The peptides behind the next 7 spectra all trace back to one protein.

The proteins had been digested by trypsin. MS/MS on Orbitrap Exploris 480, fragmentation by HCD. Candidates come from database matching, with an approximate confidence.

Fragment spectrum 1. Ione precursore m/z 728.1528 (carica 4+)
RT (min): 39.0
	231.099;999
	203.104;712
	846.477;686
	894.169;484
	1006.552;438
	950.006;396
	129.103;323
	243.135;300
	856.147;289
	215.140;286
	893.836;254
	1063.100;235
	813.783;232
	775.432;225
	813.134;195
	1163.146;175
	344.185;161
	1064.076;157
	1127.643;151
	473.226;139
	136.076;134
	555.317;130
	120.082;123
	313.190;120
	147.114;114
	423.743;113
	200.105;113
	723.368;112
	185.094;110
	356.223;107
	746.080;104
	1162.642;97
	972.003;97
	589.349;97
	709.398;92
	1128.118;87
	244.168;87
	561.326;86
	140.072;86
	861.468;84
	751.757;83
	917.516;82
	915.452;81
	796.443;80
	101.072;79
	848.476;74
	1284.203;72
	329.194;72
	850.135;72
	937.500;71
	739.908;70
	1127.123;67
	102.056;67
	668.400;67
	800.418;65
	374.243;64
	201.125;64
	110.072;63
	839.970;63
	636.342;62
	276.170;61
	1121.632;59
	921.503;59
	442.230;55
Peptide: TEIELAQILGYGKKEDFKPIFDQVK
How sure: 0.99
Other contenders: none found
Interpreted peaks: 231.099 is b_2, 203.104 is a_2, 846.477 is y_7, 894.169 is y_23(3+) iso1, 1006.552 is y_17(2+), 950.006 is y_16(2+), 129.103 is y_1-H2O, 243.135 is int. EI, 856.147 is y_22(3+), 215.140 is int. EI-CO, 893.836 is y_23(3+), 1063.100 is y_18(2+), 775.432 is y_20(3+), 813.134 is y_21(3+), 1163.146 is y_20(2+) iso1, 344.185 is b_3, 473.226 is b_4, 136.076 is immonium Y, 120.082 is immonium F, 313.190 is int. LAQ, 147.114 is y_1, 423.743 is y_7(2+), 200.105 is int. AQ, 356.223 is int. IEL, 1162.642 is y_20(2+), 561.326 is y_9(2+), 751.757 is y_19(3+), 101.072 is immonium Q, 1127.123 is y_19(2+), 102.056 is immonium E, 374.243 is y_3, 839.970 is y_14(2+), 636.342 is y_5, 276.170 is int. FK, 1121.632 is y_9, 921.503 is y_15(2+), 442.230 is int. ELAQ

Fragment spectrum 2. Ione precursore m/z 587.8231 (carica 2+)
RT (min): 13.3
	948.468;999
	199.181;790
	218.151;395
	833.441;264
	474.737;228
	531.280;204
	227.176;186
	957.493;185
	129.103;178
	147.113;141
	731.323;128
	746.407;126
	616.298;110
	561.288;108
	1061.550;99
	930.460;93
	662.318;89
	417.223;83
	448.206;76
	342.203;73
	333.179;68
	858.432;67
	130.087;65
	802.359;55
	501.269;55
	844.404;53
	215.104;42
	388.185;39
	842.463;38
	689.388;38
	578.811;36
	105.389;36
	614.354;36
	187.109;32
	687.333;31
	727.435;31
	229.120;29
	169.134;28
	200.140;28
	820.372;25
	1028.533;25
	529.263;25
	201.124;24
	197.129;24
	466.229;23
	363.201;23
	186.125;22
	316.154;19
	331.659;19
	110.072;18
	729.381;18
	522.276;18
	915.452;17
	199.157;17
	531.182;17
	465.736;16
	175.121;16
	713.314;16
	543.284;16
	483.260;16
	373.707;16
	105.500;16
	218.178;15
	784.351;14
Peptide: LIDSGKIDDAK
How sure: 0.99
Other contenders: none found
Interpreted peaks: 948.468 is y_9, 199.181 is a_2, 218.151 is y_2, 833.441 is y_8, 474.737 is y_9(2+), 531.280 is y_10(2+), 227.176 is b_2, 957.493 is b_9, 129.103 is y_1-H2O, 147.113 is y_1, 746.407 is y_7, 561.288 is y_5, 1061.550 is y_10, 930.460 is y_9-H2O, 417.223 is y_8(2+), 448.206 is y_4, 342.203 is b_3, 333.179 is y_3, 130.087 is y_1-NH3, 388.185 is int. DSGK, 842.463 is b_8, 689.388 is y_6, 578.811 is parent-H2O(2+), 614.354 is b_6, 727.435 is b_7, 229.120 is int. ID, 200.140 is y_2-H2O, 1028.533 is b_10, 201.124 is y_2-NH3, 466.229 is y_9-NH3(2+), 186.125 is int. GK, 316.154 is y_3-NH3, 729.381 is y_7-NH3, 522.276 is y_10-H2O(2+), 465.736 is y_9-H2O(2+), 543.284 is y_5-H2O, 373.707 is y_7(2+)

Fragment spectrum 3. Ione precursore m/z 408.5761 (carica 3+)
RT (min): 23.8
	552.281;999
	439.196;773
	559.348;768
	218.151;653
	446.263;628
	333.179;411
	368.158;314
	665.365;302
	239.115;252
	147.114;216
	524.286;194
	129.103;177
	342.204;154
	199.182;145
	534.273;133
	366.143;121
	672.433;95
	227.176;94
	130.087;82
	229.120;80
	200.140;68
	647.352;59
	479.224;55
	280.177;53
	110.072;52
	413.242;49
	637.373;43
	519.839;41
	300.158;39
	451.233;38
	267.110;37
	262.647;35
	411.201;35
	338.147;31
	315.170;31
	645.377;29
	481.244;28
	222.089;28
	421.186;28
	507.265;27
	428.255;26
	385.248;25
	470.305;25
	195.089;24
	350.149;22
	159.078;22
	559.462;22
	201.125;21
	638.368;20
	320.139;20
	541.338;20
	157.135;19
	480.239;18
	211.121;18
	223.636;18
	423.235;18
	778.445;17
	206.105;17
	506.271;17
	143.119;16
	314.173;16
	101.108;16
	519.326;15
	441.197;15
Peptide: THEALILLDAK
How sure: 0.99
Other contenders: none found
Interpreted peaks: 552.281 is b_5, 439.196 is b_4, 559.348 is y_5, 218.151 is y_2, 446.263 is y_4, 333.179 is y_3, 368.158 is b_3, 665.365 is b_6, 239.115 is b_2, 147.114 is y_1, 524.286 is a_5, 129.103 is y_1-H2O, 342.204 is int. LLD, 199.182 is int. LI-CO, 534.273 is b_5-H2O, 672.433 is y_6, 227.176 is int. LI, 130.087 is y_1-NH3, 229.120 is int. LD, 200.140 is y_2-H2O, 647.352 is b_6-H2O, 280.177 is y_5(2+), 110.072 is immonium H, 413.242 is int. LLDA, 637.373 is a_6, 300.158 is int. LDA, 451.233 is int. HEAL, 267.110 is int. HE, 411.201 is a_4, 338.147 is int. HEA, 315.170 is y_3-H2O, 421.186 is b_4-H2O, 428.255 is y_4-H2O, 350.149 is b_3-H2O, 201.125 is y_2-NH3, 320.139 is int. HEA-H2O, 541.338 is y_5-H2O, 211.121 is a_2, 223.636 is y_4(2+), 778.445 is b_7, 314.173 is int. EAL, 101.108 is immonium K

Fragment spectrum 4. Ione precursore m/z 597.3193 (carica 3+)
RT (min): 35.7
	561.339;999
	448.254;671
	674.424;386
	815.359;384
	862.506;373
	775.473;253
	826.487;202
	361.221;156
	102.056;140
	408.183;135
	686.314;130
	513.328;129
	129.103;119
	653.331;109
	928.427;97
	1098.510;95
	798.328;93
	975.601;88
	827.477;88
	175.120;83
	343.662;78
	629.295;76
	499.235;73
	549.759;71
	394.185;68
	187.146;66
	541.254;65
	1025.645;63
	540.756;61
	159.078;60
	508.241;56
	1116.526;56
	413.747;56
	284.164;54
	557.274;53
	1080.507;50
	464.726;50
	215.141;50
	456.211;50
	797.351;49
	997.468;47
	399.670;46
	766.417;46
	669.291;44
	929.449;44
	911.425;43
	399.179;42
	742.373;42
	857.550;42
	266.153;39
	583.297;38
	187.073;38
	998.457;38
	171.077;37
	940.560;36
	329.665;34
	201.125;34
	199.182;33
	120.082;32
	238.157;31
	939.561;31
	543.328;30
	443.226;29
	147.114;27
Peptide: DAKQNEELSTLLSSVR
How sure: 0.99
Other contenders: none found
Interpreted peaks: 561.339 is y_5, 448.254 is y_4, 674.424 is y_6, 815.359 is b_7, 862.506 is y_8, 775.473 is y_7, 361.221 is y_3, 102.056 is immonium E, 408.183 is b_7(2+), 686.314 is b_6, 1098.510 is b_10-H2O, 798.328 is b_7-NH3, 175.120 is y_1, 343.662 is b_6(2+), 499.235 is b_9-H2O(2+), 549.759 is b_10-H2O(2+), 187.146 is int. TL-CO, 159.078 is a_2, 508.241 is b_9(2+), 1116.526 is b_10, 557.274 is b_5, 464.726 is b_8(2+), 215.141 is int. TL, 456.211 is b_8-NH3(2+), 797.351 is b_7-H2O, 997.468 is b_9-H2O, 399.670 is b_7-NH3(2+), 669.291 is b_6-NH3, 911.425 is b_8-NH3, 399.179 is b_7-H2O(2+), 187.073 is b_2, 998.457 is b_9-NH3, 201.125 is int. LS, 543.328 is y_5-H2O, 443.226 is b_4

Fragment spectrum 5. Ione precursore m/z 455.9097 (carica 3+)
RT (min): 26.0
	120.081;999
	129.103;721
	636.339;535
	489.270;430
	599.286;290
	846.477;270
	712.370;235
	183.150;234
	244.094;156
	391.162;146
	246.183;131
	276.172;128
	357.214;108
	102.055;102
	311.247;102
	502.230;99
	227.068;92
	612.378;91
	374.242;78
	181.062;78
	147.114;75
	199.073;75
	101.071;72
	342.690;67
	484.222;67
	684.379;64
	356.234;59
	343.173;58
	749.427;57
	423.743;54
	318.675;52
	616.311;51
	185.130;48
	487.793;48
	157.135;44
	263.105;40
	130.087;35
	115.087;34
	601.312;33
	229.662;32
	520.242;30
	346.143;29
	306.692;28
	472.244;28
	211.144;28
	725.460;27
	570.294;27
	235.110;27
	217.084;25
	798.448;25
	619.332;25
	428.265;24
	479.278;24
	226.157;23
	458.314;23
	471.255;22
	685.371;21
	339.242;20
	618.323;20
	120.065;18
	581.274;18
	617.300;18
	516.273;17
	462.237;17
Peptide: EDFKPIFDQVK
How sure: 0.99
Other contenders: none found
Interpreted peaks: 120.081 is immonium F, 129.103 is y_1-H2O, 636.339 is y_5, 489.270 is y_4, 599.286 is b_5-H2O, 846.477 is y_7, 712.370 is b_6-H2O, 183.150 is int. PI-CO, 244.094 is int. DQ, 391.162 is int. FDQ, 246.183 is y_2, 276.172 is int. FK, 357.214 is y_3-NH3, 102.055 is a_1, 502.230 is b_4-H2O, 227.068 is b_2-H2O, 374.242 is y_3, 147.114 is y_1, 101.071 is immonium Q, 356.234 is y_3-H2O, 749.427 is y_6, 423.743 is y_7(2+), 318.675 is y_5(2+), 487.793 is y_8(2+), 263.105 is int. DF, 130.087 is y_1-NH3, 520.242 is b_4, 472.244 is y_4-NH3, 211.144 is int. PI, 235.110 is int. DF-CO, 217.084 is a_2, 479.278 is y_8-NH3(2+), 226.157 is int. KP, 471.255 is y_4-H2O, 339.242 is int. KPI, 618.323 is y_5-H2O, 617.300 is b_5

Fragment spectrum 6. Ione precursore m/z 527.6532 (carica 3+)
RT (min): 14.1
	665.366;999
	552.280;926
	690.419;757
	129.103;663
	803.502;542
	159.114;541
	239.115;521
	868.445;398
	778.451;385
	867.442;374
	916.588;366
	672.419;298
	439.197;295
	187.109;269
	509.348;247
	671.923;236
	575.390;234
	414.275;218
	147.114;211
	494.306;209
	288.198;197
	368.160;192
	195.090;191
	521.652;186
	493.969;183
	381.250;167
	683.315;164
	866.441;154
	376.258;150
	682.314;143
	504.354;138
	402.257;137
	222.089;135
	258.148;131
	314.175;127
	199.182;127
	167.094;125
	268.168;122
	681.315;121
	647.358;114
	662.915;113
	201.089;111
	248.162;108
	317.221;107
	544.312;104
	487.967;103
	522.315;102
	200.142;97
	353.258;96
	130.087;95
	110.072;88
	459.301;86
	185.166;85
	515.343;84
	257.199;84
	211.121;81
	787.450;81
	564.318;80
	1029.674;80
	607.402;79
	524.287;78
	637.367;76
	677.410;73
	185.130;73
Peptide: THEALILLDAKKTK
How sure: 0.99
Other contenders: none found
Interpreted peaks: 665.366 is b_6, 552.280 is b_5, 690.419 is y_6, 129.103 is y_1-H2O, 803.502 is y_7, 239.115 is b_2, 778.451 is b_7, 916.588 is y_8, 672.419 is y_12(2+) iso1, 439.197 is b_4, 671.923 is y_12(2+), 575.390 is y_5, 147.114 is y_1, 494.306 is y_13(3+) iso1, 288.198 is y_5(2+), 368.160 is b_3, 521.652 is parent-H2O(3+), 493.969 is y_13(3+), 376.258 is y_3, 504.354 is y_4, 402.257 is y_7(2+), 314.175 is int. EAL, 647.358 is b_6-H2O, 662.915 is y_12-H2O(2+), 201.089 is int. EA, 248.162 is y_2, 200.142 is int. AK, 130.087 is y_1-NH3, 110.072 is immonium H, 515.343 is y_9(2+), 257.199 is int. KK, 211.121 is a_2, 1029.674 is y_9, 607.402 is y_11(2+), 524.287 is a_5, 637.367 is a_6, 185.130 is int. AL

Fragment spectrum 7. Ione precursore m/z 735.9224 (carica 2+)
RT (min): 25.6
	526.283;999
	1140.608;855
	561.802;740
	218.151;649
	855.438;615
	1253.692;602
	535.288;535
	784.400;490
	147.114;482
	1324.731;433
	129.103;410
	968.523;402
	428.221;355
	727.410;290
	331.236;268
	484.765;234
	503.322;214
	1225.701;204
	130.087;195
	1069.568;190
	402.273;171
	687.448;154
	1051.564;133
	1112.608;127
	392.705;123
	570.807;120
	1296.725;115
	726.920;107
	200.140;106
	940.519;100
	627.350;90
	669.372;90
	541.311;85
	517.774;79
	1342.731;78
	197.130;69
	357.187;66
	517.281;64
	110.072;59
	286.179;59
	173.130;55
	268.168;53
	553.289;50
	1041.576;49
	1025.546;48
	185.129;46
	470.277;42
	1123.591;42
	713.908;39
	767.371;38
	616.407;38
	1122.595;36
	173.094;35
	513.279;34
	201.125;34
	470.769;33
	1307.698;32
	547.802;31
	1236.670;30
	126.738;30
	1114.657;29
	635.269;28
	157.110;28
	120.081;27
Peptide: RAELAQDAITALAK
How sure: 0.99
Other contenders: none found
Interpreted peaks: 526.283 is b_10-H2O(2+), 1140.608 is b_11, 561.802 is b_11-H2O(2+), 218.151 is y_2, 855.438 is b_8, 1253.692 is b_12, 535.288 is b_10(2+), 784.400 is b_7, 147.114 is y_1, 1324.731 is b_13, 129.103 is y_1-H2O, 968.523 is b_9, 428.221 is b_8(2+), 727.410 is parent-NH3(2+), 331.236 is y_3, 484.765 is b_9(2+), 503.322 is y_5, 1225.701 is a_12, 130.087 is y_1-NH3, 1069.568 is b_10, 402.273 is y_4, 687.448 is y_7, 1051.564 is b_10-H2O, 1112.608 is a_11, 392.705 is b_7(2+), 570.807 is b_11(2+), 1296.725 is y_13-H2O, 726.920 is parent-H2O(2+), 200.140 is y_2-H2O, 627.350 is b_12(2+), 669.372 is b_6, 541.311 is b_5, 357.187 is b_3, 286.179 is int. AIT, 268.168 is int. AIT-H2O, 1041.576 is a_10, 185.129 is int. LA, 470.277 is b_4, 1123.591 is b_11-NH3, 767.371 is b_7-NH3, 616.407 is y_6, 1122.595 is b_11-H2O, 173.094 is int. TA, 201.125 is y_2-NH3, 1307.698 is b_13-NH3, 1236.670 is b_12-NH3, 1114.657 is y_11

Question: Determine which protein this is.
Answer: Heat resistance protein YfdX1 (C3Y92_06055, A0A4P6HIE6, Solidesulfovibrio carbinolicus).

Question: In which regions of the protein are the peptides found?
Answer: RAELAQDAITALAK (63-76), THEALILLDAK (77-87), THEALILLDAKKTK (77-90), LIDSGKIDDAK (186-196), DAKQNEELSTLLSSVR (237-252), TEIELAQILGYGKKEDFKPIFDQVK (253-277), EDFKPIFDQVK (267-277).

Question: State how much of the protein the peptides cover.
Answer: 80/304 residues (26%).